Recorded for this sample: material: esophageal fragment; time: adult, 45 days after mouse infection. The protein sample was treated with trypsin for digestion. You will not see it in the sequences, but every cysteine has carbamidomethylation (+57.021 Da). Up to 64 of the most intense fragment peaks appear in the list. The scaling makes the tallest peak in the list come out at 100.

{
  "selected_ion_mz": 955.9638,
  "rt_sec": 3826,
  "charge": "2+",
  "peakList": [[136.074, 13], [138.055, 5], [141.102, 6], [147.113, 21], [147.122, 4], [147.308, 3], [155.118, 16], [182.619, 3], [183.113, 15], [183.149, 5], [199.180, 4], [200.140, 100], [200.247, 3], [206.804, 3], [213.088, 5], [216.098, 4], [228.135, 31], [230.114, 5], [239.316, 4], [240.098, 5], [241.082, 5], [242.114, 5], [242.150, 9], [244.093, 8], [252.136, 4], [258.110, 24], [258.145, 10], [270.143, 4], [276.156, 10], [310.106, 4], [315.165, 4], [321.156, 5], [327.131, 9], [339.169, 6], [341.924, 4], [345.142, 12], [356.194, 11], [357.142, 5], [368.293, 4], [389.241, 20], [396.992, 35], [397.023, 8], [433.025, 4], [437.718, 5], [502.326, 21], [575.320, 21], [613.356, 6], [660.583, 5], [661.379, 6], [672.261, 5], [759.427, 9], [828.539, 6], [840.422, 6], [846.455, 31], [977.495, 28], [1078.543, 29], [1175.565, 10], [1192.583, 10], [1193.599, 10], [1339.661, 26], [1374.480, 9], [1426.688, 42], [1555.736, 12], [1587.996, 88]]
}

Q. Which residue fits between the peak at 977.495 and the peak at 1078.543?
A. Here the gap is 101.048, a match for threonine (T) with its residue mass of 101.048.

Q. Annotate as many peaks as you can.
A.
- y1, 147.113
- y2, 276.156
- y3, 389.241
- y4, 502.326
- y6, 759.427
- y7, 846.455
- y8, 977.495
- y9, 1078.543
- y10, 1192.583
- y11, 1339.661
- y12, 1426.688
- y13, 1555.736
- b2, 228.135
- b3, 356.194
- y2-H2O, 258.145
- y5-NH3, 613.356
- y10-NH3, 1175.565
- b3-NH3, 339.169
- a2, 200.140
- int. NT, 216.098
- int. QE-CO, 230.114
- int. QE-H2O, 240.098
- int. IQ, 242.150
- int. QE, 258.110
- int. QES-H2O, 327.131
- int. QES, 345.142

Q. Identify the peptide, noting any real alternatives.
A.
1. NIQESFNTMSEQLLEK - almost certain

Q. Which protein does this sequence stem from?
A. HAMP domain-containing protein (A0A5K4F9F2), residues 32 to 47.

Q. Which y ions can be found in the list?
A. y1, y2, y3, y4, y6, y7, y8, y9, y10, y11, y12 and y13.

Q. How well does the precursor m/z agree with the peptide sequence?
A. Error +2.0 ppm vs. calculated m/z 955.9618.

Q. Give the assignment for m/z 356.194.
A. m/z 356.194 corresponds to b3, i.e. the first 3 residues (NIQ), charge 1+.